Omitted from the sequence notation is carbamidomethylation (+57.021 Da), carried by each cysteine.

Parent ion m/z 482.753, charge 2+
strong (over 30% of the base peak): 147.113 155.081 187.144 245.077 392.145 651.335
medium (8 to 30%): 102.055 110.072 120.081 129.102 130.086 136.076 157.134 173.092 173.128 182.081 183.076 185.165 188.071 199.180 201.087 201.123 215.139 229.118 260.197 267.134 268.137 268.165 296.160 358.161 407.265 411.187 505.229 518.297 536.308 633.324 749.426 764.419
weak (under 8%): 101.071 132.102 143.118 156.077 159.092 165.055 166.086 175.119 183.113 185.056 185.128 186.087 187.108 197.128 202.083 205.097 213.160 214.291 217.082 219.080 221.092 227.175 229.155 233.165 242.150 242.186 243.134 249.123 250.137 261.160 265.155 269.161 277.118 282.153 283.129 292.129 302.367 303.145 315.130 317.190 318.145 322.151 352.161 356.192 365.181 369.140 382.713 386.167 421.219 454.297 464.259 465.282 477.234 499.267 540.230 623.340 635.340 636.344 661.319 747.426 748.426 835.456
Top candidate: EAIDEFIK
P(correct): 0.99
Molecular formula: C44H69N9O15
Share of listed intensity explained: 59%
Bonds covered: 7 of 7
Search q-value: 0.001
Observed mass: 963.491 Da
Stretches of unproven order: none
Peaks accounted for:
y1 +K 147.113
y2 +I 260.197
y3 +F 407.265
y4 +E 536.308
y5 +D 651.335
y6 +I 764.419
y6²⁺ 382.713
y7 +A 835.456
b2 +EA 201.087
y1-H2O 129.102
y1-NH3 130.086
y2-H2O 242.186
y4-H2O 518.297
y5-H2O 633.324
b2-H2O 183.076
b3-H2O 296.160
b4-H2O 411.187
b5-H2O 540.230
a1 102.055
a2 173.092
internal-AI-CO 157.134
internal-AI 185.128
internal-ID-CO 201.123
internal-DE-CO 217.082
internal-ID 229.118
internal-FI-CO 233.165
internal-DE 245.077
internal-EF-CO 249.123
internal-FI 261.160
internal-EF 277.118
internal-IDE 358.161
internal-DEF 392.145
internal-IDEF 505.229
immonium F 120.081

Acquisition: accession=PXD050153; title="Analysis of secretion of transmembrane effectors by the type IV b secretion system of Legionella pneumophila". The origin of the sample is Legionella pneumophila. Digested with trypsin. Note that the data were acquired on Q Exactive with HCD fragmentation.